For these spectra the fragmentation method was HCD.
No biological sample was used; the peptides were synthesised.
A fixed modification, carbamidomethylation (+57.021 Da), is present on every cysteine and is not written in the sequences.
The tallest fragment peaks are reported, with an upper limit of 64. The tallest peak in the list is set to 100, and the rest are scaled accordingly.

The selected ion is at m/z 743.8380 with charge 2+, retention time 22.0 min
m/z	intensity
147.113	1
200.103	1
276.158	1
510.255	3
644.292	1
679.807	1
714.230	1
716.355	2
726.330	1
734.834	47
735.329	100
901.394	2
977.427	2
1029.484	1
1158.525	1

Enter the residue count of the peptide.
It contains 12 residues.

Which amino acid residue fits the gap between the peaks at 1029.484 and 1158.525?
Here the gap is 129.041, a match for glutamate (E) with its residue mass of 129.043.

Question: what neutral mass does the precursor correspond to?
1485.661 Da, calculated as (m/z − 1.00728) × 2.

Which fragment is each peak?
y1 +K: 147.113
y2 +E: 276.158
y4 +AY: 510.255
y7 +FED: 901.394
y8 +K: 1029.484
y9 +E: 1158.525
y10++ +E: 644.292
y11++ +A: 679.807
b2 +QA: 200.103
b8: 977.427
p-H2O++: 734.834
p-NH3++: 735.329

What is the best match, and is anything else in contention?
QAEEKFEDAYEK
P(correct): 99%

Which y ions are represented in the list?
y1, y2, y4, y7, y8, y9, y10 and y11.

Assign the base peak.
Identity of m/z 735.329: p-NH3++ - the whole peptide after loss of ammonia.

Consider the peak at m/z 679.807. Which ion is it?
For m/z 679.807, the assignment is y11++: the last 11 residues (AEEKFEDAYEK), charge 2+.